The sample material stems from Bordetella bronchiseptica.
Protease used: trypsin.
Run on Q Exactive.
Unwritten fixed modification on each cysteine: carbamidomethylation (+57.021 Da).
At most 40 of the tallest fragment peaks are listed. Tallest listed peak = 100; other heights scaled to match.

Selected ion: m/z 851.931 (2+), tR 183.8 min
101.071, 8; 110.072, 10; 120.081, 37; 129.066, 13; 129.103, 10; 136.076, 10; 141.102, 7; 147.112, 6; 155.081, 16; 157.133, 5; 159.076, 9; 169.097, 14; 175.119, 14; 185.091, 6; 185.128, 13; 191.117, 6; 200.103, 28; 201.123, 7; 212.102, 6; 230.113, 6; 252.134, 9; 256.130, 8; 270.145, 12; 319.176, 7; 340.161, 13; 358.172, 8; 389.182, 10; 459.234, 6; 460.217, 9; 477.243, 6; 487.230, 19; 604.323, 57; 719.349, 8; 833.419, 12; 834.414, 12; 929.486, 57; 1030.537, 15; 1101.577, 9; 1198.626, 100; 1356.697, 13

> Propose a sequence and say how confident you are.
GAAFGTPATPIDGLCVR (confidence 99%)

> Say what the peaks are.
y11 1198.626 | y5 604.323 | y8 929.486 | immonium F 120.081 | b3 200.103 | b6-H2O 487.230 | y9 1030.537 | y1 175.119 | internal PA 169.097 | y13 1356.697 | b2 129.066 | internal TPA 270.145 | y10 1101.577 | internal GT 159.076 | internal TPA-H2O 252.134 | a2 101.071 | y6 719.349 | internal GTP 256.130 | internal PA-CO 141.102

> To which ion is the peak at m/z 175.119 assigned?
m/z 175.119 corresponds to y1, i.e. the last residue (R), charge 1+.

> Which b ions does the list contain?
b2 and b3.